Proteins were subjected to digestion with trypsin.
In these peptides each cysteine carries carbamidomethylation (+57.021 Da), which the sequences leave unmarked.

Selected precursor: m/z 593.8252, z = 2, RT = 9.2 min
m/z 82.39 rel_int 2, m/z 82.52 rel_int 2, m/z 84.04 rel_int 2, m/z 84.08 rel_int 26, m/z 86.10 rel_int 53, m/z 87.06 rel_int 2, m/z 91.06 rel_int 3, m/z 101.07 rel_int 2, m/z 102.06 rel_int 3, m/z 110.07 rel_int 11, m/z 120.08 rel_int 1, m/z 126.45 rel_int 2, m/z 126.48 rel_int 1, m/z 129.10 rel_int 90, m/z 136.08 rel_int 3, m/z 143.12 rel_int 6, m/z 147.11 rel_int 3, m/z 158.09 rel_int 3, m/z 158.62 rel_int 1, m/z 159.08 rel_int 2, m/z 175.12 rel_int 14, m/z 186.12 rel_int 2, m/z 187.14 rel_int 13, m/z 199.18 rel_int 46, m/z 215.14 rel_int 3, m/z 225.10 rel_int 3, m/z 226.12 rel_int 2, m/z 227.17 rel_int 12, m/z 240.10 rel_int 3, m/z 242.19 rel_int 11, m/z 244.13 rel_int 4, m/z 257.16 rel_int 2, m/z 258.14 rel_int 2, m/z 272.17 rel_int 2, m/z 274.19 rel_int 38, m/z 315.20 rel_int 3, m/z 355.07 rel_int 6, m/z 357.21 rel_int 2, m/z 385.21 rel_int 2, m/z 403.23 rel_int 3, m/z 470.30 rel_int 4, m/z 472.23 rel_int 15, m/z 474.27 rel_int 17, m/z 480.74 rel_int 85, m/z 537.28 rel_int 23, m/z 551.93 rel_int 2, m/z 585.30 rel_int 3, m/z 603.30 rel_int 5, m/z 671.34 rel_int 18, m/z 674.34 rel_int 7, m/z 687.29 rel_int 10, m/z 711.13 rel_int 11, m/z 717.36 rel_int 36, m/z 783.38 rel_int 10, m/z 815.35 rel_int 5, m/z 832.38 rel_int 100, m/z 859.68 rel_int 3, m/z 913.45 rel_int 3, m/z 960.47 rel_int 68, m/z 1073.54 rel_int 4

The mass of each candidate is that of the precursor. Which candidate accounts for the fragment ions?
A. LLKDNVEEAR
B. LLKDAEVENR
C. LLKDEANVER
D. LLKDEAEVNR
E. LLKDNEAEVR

Which one? E, LLKDNEAEVR.

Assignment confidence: near certain
Ions assigned: imm(E-H2O) at 84.04, imm(K-NH3) at 84.08, imm(L/I) at 86.10, imm(N) at 87.06, imm(E) at 102.06, y1-NH3 at 158.09, y1 at 175.12, a2 at 199.18, b2 at 227.17, internal LK at 242.19, internal KD at 244.13, y2-NH3 at 257.16, y2 at 274.19, internal LKD at 357.21, y3 at 403.23, b4 at 470.30, y8-NH3++ at 472.23, y4 at 474.27, y8++ at 480.74, y9++ at 537.28, y5 at 603.30, y6 at 717.36, y7-NH3 at 815.35, y7 at 832.38, y8 at 960.47